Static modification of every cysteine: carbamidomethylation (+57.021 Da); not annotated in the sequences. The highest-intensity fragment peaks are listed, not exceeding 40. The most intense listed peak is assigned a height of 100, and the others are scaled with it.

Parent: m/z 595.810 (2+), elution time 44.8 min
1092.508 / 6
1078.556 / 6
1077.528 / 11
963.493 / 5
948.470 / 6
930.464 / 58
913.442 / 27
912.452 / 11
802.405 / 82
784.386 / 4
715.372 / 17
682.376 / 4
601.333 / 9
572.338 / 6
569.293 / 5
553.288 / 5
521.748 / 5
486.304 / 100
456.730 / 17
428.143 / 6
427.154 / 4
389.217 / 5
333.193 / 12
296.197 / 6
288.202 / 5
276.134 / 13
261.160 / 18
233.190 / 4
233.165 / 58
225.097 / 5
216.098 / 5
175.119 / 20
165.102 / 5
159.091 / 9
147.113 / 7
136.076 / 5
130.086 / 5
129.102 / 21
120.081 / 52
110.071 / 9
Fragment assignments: 175.119 -> y1 | 288.202 -> y2 | 486.304 -> y4 | 601.333 -> y5 | 715.372 -> y6 | 802.405 -> y7 | 930.464 -> y8 | 1077.528 -> y9 | 261.160 -> b2 | 389.217 -> b3 | 784.386 -> y7-H2O | 912.452 -> y8-H2O | 913.442 -> y8-NH3 | 456.730 -> y8-H2O++ | 233.165 -> a2 | 216.098 -> internal QS | 276.134 -> internal FQ | 120.081 -> immonium F
Leading candidate: LFQSNDPTLR
Estimated probability: 0.99
Close rivals: none
Molecular formula: C52H83N15O17
Monoisotopic mass: 1189.6091 Da

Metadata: Organism: Homo sapiens. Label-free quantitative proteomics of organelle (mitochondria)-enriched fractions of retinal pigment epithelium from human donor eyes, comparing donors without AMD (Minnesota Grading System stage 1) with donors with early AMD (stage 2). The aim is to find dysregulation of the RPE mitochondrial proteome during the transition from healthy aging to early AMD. RPE pellets freeze/thawed, differential centrifugation to organelle-enriched fraction; surfactant cocktail extraction, precipitation, on-pellet tryptic digestion; nano-LC (65 cm C18, 180 min) Orbitrap Fusion Lumos DDA, HCD, 240k MS1 (IonStar label-free). Sample details: material: retinal pigment epithelium, organelle-enriched fraction; clinical group: no AMD (Minnesota Grading System stage 1). The proteins were cleaved with trypsin. Mass spectrometer: Orbitrap Fusion Lumos.